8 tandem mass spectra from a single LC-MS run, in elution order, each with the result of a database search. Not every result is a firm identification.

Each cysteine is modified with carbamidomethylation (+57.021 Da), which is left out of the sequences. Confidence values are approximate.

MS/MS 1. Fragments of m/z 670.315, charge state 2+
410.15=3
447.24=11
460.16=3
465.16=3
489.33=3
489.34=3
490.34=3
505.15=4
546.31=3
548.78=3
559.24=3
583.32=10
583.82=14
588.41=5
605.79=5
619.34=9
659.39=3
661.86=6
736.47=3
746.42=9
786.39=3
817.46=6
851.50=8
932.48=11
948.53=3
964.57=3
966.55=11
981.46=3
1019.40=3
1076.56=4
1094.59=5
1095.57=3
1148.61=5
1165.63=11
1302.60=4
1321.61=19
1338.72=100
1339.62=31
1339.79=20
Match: EDYDASLVYHK
ID confidence: 90%
Runners-up: none
Modified residues: none; Calculated mass: 1338.6092 Da; Matched intensity: 23%; Cleavages seen: 7 of 10; Neutral mass: 1338.615 Da; Stretches of unproven order: D2-Y3, Y9-K11
Fragment annotation:
- y3, 447.24
- y4, 546.31
- y5, 659.39
- y6, 746.42
- y7, 817.46
- y8, 932.48
- y10 2+, 605.79
- b4-H2O, 505.15
- parent, 1339.62

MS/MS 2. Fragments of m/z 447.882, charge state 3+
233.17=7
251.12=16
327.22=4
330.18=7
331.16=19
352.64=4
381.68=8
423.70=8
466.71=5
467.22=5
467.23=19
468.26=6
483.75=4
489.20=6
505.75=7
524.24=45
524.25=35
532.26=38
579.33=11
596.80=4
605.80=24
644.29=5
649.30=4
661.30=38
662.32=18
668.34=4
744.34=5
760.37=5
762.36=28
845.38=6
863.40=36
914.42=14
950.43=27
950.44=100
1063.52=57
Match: MFLSTTHGYER
ID confidence: 99%
Runners-up: none
Modified residues: none; Calculated mass: 1340.6183 Da; Matched intensity: 61%; Cleavages seen: 8 of 10; Neutral mass: 1340.624 Da; Stretches of unproven order: Y9-R11
Fragment annotation:
- y3, 467.23
- y4, 524.24
- y5, 661.30
- y5 2+, 331.16
- y6, 762.36
- y6 2+, 381.68
- y7, 863.40
- y8, 950.43
- y9, 1063.52
- y9 2+, 532.26
- y10 2+, 605.80
- y5-NH3, 644.29
- y6-H2O, 744.34
- y7-H2O, 845.38
- y8-H2O 2+, 466.71
- y8-NH3 2+, 467.22
- y10-H2O 2+, 596.80
- a2, 251.12

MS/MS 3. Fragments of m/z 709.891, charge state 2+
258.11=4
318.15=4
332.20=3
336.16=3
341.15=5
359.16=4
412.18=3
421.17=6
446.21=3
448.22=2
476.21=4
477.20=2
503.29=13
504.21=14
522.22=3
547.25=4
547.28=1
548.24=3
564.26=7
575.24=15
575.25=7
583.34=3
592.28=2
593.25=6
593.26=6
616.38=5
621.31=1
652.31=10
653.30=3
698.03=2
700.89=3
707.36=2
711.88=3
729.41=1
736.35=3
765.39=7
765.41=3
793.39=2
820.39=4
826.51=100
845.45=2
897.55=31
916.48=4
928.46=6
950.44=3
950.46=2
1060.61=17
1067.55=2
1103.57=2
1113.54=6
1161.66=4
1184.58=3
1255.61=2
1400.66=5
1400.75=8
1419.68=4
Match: GEATYAPLLGTVAR
ID confidence: 90%
Runners-up: none
Modified residues: none; Calculated mass: 1417.7565 Da; Matched intensity: 59%; Cleavages seen: 6 of 13; Neutral mass: 1417.767 Da; Stretches of unproven order: G1-A3, P7-L8, G10-R14
Fragment annotation:
- y5, 503.29
- y6, 616.38
- y8, 826.51
- y9, 897.55
- y10, 1060.61
- y11, 1161.66
- b4, 359.16
- b5, 522.22
- b6, 593.26
- b9, 916.48
- b4-H2O, 341.15
- b5-H2O, 504.21
- b6-H2O, 575.24
- parent-H2O 2+, 700.89

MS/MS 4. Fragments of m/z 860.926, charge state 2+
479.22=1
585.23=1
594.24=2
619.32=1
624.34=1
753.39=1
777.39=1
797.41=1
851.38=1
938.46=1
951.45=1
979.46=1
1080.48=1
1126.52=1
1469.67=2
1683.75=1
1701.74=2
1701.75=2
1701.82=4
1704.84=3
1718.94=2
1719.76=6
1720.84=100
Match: QTIANLEPFMPQGM(ox)K
ID confidence: 35%
Runners-up: QTIANLEPFM(ox)PQGMK - 25%
Neutral mass: 1719.837 Da
Fragment annotation, assuming the first:
- y4, 479.22
- y8, 951.45
- y9, 1080.48
- b6-NH3, 624.34
- b7-NH3, 753.39
- parent, 1720.84

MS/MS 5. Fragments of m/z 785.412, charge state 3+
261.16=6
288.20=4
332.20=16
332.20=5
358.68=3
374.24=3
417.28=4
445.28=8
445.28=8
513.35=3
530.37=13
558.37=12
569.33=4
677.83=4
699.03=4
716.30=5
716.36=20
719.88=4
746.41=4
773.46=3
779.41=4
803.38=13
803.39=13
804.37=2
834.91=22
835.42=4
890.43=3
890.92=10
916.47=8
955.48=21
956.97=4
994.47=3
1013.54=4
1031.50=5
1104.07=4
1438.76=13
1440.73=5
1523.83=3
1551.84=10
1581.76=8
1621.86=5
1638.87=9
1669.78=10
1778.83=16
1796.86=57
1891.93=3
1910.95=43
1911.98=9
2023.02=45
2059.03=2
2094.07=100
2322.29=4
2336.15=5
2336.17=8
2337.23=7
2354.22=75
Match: FLALLQSVQHWDISPSDELR
ID confidence: 99%
Runners-up: none
Modified residues: none; Calculated mass: 2353.2066 Da; Matched intensity: 76%; Cleavages seen: 14 of 19; Neutral mass: 2353.214 Da; Stretches of unproven order: V8-Q9, P15-E18, L19-R20
Fragment annotation:
- y2, 288.20
- y6, 716.36
- y6 2+, 358.68
- y7, 803.39
- y8, 916.47
- y9, 1031.50
- y11 2+, 677.83
- y13, 1581.76
- y14 2+, 834.91
- y15, 1796.86
- y16 2+, 955.48
- y17, 2023.02
- y18, 2094.07
- y19 2+, 1104.07
- b2, 261.16
- b3, 332.20
- b4, 445.28
- b5, 558.37
- b7, 773.46
- b10 2+, 569.33
- b12, 1438.76
- b12 2+, 719.88
- b13, 1551.84
- b14, 1638.87
- y15-H2O, 1778.83
- y15-NH3 2+, 890.43
- y16-H2O, 1891.93
- b14-NH3, 1621.86
- a4, 417.28
- a5, 530.37
- a13, 1523.83
- parent-H2O 3+, 779.41
- parent, 2354.22

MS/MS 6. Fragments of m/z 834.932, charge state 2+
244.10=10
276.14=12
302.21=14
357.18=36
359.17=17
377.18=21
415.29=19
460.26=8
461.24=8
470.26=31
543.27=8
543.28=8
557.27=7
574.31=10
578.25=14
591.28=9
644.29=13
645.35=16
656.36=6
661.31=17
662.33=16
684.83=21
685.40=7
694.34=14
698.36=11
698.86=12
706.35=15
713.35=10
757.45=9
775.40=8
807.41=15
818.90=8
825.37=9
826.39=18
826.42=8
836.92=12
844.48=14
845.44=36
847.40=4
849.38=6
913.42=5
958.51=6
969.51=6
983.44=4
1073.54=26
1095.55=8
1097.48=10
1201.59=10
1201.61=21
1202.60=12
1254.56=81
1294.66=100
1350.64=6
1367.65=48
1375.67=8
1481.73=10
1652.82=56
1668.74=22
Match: LYENAAYSADGVLIGI
ID confidence: 90%
Runners-up: none
Modified residues: none; Calculated mass: 1667.8407 Da; Matched intensity: 26%; Cleavages seen: 7 of 15; Source protein: Phage protein (A0A6M4B7G0); Neutral mass: 1667.849 Da; Stretches of unproven order: L1-A5, D10-V12, I14-I16
Fragment annotation:
- y3, 302.21
- y4, 415.29
- y8, 757.45
- y9, 844.48
- b5, 591.28
- b6, 662.33
- b7, 825.37
- b9, 983.44
- b12, 1254.56
- b13, 1367.65
- y14-NH3, 1375.67
- b6-H2O, 644.29
- b13-NH3, 1350.64
- parent-NH3 2+, 826.42

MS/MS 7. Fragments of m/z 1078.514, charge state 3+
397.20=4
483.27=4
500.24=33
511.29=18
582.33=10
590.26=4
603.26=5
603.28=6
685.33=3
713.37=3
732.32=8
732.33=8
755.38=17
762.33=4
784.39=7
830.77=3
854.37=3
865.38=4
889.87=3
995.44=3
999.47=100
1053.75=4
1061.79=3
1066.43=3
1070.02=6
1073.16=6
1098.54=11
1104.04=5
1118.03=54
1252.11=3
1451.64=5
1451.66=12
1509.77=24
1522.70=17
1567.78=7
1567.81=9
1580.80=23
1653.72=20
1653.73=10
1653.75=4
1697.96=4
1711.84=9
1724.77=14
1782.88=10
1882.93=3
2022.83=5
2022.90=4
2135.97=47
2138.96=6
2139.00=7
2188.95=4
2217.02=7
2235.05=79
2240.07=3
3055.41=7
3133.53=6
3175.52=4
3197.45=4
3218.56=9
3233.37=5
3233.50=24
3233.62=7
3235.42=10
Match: NVDNFFQETEQVAMAPSNLVPGIEPSEDR
ID confidence: 90%
Runners-up: none
Modified residues: none; Calculated mass: 3232.4983 Da; Matched intensity: 66%; Cleavages seen: 13 of 28; Neutral mass: 3232.520 Da; Stretches of unproven order: N1-F5, F6-Q7, E10-V12, P16-N18, P21-I23, P25-R29
Fragment annotation:
- y5, 603.28
- y6, 732.32
- y9, 999.47
- y9 2+, 500.24
- y10, 1098.54
- y14, 1509.77
- y14 2+, 755.38
- y15, 1580.80
- y16, 1711.84
- y17, 1782.88
- y20, 2139.00
- y20 2+, 1070.02
- y21, 2240.07
- b5, 590.26
- b7, 865.38
- b12, 1451.64
- b13, 1522.70
- b14, 1653.72
- b15, 1724.77
- b18, 2022.90
- b19, 2135.97
- b20, 2235.05
- b20-H2O, 2217.02
- parent, 3233.50
- int PSNLV, 511.29

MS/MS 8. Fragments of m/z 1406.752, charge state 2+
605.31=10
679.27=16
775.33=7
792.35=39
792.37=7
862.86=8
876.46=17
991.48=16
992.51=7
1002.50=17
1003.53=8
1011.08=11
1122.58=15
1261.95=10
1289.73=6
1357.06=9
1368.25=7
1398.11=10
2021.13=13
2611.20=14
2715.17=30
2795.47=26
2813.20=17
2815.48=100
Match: SQEYGNIPLPVGNLIIIDGTIGWSGAK
ID confidence: 60%
Runners-up: none
Neutral mass: 2811.489 Da
Fragment annotation:
- y6, 605.31
- y9, 876.46
- y10, 991.48
- y20, 2021.13
- y20 2+, 1011.08
- b6, 679.27
- b7, 792.35
- b9, 1002.50
- b7-NH3, 775.33

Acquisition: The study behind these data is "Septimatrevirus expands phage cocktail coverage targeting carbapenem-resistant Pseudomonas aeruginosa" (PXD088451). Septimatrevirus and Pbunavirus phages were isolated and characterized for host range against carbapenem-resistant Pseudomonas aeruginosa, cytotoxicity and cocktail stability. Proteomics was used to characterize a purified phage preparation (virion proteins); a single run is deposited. Digestion protease: trypsin. Which instrument? timsTOF HT.